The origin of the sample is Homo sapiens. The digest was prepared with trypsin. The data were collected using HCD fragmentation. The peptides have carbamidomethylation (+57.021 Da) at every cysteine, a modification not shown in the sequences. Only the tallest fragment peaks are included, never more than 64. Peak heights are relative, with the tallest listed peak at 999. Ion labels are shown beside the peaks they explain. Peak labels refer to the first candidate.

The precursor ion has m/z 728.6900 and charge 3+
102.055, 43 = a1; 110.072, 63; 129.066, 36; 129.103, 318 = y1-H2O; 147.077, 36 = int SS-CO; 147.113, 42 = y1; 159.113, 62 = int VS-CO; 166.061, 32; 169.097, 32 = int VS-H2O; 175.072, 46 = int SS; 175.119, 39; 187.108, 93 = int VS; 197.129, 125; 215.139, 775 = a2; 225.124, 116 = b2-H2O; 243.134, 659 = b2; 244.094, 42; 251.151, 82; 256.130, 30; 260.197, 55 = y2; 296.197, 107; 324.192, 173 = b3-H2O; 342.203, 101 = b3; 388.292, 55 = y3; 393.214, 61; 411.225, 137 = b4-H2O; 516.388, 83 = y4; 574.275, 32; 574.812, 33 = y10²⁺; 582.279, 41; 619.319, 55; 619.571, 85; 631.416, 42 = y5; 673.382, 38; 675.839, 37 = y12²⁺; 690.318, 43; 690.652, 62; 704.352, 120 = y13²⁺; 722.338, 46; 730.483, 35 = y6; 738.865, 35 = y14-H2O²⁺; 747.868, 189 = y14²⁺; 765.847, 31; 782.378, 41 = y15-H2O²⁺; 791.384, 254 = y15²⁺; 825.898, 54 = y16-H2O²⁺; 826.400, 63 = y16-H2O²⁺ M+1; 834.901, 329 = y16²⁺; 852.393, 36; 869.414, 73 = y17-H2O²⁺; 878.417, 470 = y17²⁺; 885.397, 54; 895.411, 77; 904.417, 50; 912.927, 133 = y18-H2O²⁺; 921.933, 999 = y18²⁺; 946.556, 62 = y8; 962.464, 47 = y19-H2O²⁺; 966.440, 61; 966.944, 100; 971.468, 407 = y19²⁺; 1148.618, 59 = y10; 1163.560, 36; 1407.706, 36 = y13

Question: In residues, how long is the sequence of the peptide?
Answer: It has 21 residues.

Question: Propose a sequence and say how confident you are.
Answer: ELVSSSSSGSDSDSEVDKKLK
Conf.: 0.99

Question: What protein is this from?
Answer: Activated RNA polymerase II transcriptional coactivator p15 (SUB1, P53999), residues 6 to 26.

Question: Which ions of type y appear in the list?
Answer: y1, y2, y3, y4, y5, y6, y8, y10, y12, y13, y14, y15, y16, y17, y18 and y19.